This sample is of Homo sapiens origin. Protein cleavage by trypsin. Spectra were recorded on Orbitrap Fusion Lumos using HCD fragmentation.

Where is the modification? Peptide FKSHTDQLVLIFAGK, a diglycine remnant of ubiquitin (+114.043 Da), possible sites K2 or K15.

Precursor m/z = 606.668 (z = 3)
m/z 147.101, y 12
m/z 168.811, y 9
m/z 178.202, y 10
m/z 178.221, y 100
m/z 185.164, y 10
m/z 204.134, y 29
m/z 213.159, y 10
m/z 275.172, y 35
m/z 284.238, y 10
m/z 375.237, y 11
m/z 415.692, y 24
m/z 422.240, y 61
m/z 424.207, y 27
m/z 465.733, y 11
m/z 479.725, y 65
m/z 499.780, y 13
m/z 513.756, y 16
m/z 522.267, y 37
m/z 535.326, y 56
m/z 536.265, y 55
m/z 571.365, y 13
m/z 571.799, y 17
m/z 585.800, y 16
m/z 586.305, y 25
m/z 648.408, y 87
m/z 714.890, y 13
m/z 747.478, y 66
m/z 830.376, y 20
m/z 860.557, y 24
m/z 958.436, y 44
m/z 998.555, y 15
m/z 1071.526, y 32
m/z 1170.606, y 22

Evidence: b7^2 at 479.725, y6 at 648.408 and y7 at 747.478. Fits K2. Does not fit K15. The site is K2, and the peptide is written FK(+114.04)SHTDQLVLIFAGK.

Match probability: 0.99
Fragment matches:
y2 204.134
y3 275.172
y4 422.240
y5 535.326
y6 648.408
y7 747.478
y8 860.557
y13^2 714.890
b6 830.376
b6^2 415.692
b7 958.436
b7^2 479.725
b8 1071.526
b8^2 536.265
b9 1170.606
b9^2 585.800
internal LV-CO 185.164
internal LV 213.159